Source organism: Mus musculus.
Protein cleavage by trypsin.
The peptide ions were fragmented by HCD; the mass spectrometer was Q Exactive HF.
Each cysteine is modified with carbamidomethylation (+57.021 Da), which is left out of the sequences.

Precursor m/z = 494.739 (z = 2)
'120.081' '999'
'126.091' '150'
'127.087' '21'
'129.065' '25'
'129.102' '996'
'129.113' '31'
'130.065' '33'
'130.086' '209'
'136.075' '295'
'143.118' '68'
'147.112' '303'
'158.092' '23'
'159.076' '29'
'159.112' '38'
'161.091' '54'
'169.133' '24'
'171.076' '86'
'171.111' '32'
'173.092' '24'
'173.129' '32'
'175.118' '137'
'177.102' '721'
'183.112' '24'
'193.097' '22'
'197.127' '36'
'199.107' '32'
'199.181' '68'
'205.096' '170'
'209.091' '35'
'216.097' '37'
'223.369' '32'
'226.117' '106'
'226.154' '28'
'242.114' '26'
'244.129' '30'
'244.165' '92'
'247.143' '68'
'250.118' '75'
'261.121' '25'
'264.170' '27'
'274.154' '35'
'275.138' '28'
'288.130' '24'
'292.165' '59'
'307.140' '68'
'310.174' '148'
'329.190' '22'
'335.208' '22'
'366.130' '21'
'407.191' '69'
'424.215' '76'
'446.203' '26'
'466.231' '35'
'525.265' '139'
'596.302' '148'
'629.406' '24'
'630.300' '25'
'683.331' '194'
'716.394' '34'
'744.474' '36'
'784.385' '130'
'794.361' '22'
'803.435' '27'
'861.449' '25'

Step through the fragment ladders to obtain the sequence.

The 2+ precursor at m/z 494.739 corresponds to a neutral mass of 987.463 Da.

y ladder, starting at 19.018 for water plus a proton, read from the C-terminus:
y1 147.112: +128.094 = K
y2 310.174: +163.062 = Y
y3 424.215: +114.041 = N
y4 525.265: +101.050 = T
y5 596.302: +71.037 = A
y6 683.331: +87.029 = S
y7 784.385: +101.054 = T
Gap between the last y ion and the whole peptide (MH+): 204.09 = possibly F + G

The steps fix {204.09}TSATNYK, where a mass stands for residues that they leave open.

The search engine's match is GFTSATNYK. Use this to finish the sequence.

- GF: calculated 204.090, observed 204.09
The whole peptide comes to 987.466 Da, against 987.463 measured.

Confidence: confident, 99%
Fragment ions:
imm F	120.081
y1-H2O	129.102
y1-NH3	130.086
imm Y	136.075
y1	147.112
int(SA)	159.076
int(AT)	173.092
a2	177.102
b2	205.096
int(TN)	216.097
b3-H2O	288.130
y2-H2O	292.165
y2	310.174
y3-NH3	407.191
y3	424.215
b5-H2O	446.203
y8++	466.231
y4	525.265
y5	596.302
y6	683.331
y7	784.385